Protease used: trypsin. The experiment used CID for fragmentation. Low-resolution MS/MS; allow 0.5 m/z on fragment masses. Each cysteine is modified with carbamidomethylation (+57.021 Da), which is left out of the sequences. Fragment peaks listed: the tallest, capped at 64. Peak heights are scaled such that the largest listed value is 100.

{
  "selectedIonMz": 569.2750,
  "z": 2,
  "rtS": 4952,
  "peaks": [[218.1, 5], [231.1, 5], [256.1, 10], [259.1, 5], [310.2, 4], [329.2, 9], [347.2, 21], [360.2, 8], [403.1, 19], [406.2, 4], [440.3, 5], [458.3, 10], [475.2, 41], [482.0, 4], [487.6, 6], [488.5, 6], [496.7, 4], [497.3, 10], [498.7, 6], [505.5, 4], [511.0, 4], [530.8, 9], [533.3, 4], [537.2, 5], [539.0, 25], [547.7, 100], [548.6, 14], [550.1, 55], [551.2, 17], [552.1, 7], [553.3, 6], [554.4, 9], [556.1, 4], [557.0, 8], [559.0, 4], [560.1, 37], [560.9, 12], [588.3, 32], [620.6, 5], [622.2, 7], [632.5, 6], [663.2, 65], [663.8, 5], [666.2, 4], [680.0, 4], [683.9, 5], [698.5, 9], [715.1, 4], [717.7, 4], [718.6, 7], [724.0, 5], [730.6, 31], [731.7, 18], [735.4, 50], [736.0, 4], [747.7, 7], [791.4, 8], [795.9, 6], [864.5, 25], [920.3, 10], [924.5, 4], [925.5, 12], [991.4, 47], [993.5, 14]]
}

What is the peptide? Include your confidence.
(+43.01)-TEEFLQEAK
Probability correct: 90%

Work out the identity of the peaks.
218.1 y2, 256.1 b2-H2O, 329.2 y3-H2O, 347.2 y3, 403.1 b3, 458.3 y4-NH3, 475.2 y4, 497.3 y8^2+, 550.1 b4, 551.2 b4 isotope, 560.1 parent-H2O^2+, 588.3 y5, 663.2 b5, 735.4 y6, 791.4 b6, 864.5 y7, 920.3 b7, 991.4 b8, 993.5 y8

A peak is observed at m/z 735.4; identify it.
The peak at m/z 735.4 is the ion y6, which here means the last 6 residues (FLQEAK), charge 1+.